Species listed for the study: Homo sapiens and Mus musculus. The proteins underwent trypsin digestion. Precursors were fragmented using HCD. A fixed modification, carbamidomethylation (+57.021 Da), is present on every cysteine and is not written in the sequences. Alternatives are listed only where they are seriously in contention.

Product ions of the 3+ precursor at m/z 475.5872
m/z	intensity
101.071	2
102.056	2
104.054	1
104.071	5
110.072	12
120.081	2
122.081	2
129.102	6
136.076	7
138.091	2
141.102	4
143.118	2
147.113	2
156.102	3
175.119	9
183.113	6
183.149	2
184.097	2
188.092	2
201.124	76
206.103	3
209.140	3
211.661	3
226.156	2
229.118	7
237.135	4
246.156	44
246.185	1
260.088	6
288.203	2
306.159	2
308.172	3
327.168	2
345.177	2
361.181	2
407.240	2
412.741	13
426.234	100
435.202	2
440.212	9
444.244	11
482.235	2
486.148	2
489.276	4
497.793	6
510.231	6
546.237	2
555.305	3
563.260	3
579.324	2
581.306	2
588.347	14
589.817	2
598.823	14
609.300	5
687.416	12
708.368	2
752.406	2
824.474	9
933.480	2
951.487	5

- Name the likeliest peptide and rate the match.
  1) DLSDGIHVVKDAR (0.99)

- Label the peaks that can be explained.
  110.072 -> H immonium; 175.119 -> y_1+; 201.124 -> a_2+; 209.140 -> int(HV-CO); 229.118 -> b_2+; 237.135 -> int(HV); 246.156 -> y_2+; 260.088 -> int(SDG); 308.172 -> int(GIH); 361.181 -> y_3+; 407.240 -> int(GIHV); 412.741 -> y_7++; 489.276 -> y_4+; 497.793 -> y_9++; 555.305 -> y_10++; 588.347 -> y_5+; 589.817 -> y_11-H2O++; 598.823 -> y_11++; 687.416 -> y_6+; 824.474 -> y_7+

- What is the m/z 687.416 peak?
  The identity of the m/z 687.416 peak is y_6+: the last 6 residues (VVKDAR), charge 1+.

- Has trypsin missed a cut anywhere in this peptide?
  Missed after K10; count 1.